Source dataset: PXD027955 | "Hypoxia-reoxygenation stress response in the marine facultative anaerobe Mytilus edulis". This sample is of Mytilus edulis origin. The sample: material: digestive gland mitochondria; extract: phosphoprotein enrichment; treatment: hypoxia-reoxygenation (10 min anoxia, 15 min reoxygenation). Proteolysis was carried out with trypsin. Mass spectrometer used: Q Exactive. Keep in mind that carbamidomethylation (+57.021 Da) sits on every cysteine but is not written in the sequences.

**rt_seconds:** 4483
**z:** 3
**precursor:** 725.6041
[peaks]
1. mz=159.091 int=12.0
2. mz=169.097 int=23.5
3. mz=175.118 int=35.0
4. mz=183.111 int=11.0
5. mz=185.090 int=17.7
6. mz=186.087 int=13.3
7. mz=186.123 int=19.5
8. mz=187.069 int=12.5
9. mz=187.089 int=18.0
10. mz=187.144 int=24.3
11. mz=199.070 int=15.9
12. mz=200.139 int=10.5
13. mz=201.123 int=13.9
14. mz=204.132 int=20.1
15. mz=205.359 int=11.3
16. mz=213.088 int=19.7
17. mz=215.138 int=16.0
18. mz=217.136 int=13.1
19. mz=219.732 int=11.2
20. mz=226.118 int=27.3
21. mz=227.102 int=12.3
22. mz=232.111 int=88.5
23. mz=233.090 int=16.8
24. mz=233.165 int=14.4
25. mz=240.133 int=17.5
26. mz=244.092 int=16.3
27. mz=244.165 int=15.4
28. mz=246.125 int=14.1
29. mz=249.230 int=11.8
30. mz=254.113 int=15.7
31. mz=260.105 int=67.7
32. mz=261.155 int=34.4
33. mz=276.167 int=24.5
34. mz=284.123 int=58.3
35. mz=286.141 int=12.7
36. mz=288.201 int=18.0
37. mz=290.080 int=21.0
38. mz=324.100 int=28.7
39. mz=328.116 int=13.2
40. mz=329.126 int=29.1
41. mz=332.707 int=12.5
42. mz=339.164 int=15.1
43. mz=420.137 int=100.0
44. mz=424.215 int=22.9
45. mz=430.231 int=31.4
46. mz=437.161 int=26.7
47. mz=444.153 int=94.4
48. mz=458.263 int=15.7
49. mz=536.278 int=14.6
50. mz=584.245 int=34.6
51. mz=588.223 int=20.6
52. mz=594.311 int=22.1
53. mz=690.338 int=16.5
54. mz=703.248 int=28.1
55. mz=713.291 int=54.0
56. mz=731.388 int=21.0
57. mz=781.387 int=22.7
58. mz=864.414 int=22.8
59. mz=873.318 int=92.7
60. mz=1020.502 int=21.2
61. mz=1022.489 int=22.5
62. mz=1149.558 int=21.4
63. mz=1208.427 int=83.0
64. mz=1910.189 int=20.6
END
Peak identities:
| m/z | ion |
|---|---|
| 261.155 | y2 +NK |
| 424.215 | y3 +Y |
| 584.245 | y4 +C |
| 713.291 | y5 +E |
| 873.318 | y6 +C |
| 437.161 | y6²⁺ |
| 1208.427 | y9 +GDY |
| 260.105 | b2 +CV |
| 420.137 | b3 +C |
| 588.223 | b5 +PA |
| 703.248 | b6 +D |
| 232.111 | a2 |
| 284.123 | PAD internal |
| 329.126 | CPA internal |
| 444.153 | CPAD internal |
Best candidate: CVCPADYTGDYCECYNK (confident)
Theoretical neutral mass: 2173.7849 Da | Error: +2.5 ppm | Cleavages seen: 10 of 16 | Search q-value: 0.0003 | Protein match: Integrin beta (MEDL_52080, A0A8S3UF43) | Protein positions: 273-289 | Protein's organism: Mytilus edulis | Precursor neutral mass: 2173.790 Da | Order not shown by the fragments: C1-V2, P4-A5, Y7-T8, G9-Y11, N16-K17